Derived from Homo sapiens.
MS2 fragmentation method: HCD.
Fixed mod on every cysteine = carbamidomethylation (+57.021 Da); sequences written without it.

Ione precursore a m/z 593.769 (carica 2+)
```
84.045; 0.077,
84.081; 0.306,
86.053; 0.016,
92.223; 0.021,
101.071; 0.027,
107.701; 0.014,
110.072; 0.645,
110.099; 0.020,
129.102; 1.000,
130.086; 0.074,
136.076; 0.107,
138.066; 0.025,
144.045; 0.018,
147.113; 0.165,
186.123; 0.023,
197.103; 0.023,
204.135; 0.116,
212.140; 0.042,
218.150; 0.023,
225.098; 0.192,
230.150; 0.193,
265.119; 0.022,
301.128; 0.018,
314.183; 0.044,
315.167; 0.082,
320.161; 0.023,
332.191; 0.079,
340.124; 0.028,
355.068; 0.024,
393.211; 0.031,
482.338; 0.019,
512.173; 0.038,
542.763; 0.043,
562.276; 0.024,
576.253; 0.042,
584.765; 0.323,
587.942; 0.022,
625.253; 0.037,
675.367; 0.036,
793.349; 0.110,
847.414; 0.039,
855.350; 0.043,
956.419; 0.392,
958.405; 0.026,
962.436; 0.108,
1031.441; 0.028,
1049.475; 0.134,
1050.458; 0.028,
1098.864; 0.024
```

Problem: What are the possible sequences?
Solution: HSDGDLTEQGK (99%)

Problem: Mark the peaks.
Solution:
* 84.045 = imm(E-H2O)
* 84.081 = imm(K-NH3)
* 101.071 = imm(Q)
* 110.072 = imm(H)
* 129.102 = y1-H2O+
* 130.086 = y1-NH3+
* 147.113 = y1+
* 186.123 = y2-H2O+
* 197.103 = a2+
* 204.135 = y2+
* 225.098 = b2+
* 314.183 = y3-H2O+
* 315.167 = y3-NH3+
* 332.191 = y3+
* 340.124 = b3+
* 512.173 = b5+
* 562.276 = y5+
* 584.765 = precursor-H2O++
* 625.253 = b6+
* 675.367 = y6+
* 847.414 = y8+
* 855.350 = b8+
* 962.436 = y9+
* 1049.475 = y10+

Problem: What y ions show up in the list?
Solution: y1, y2, y3, y5, y6, y8, y9 and y10.

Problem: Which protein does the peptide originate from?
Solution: Sister chromatid cohesion protein PDS5 homolog B (PDS5B, Q9NTI5), residues 859 to 869.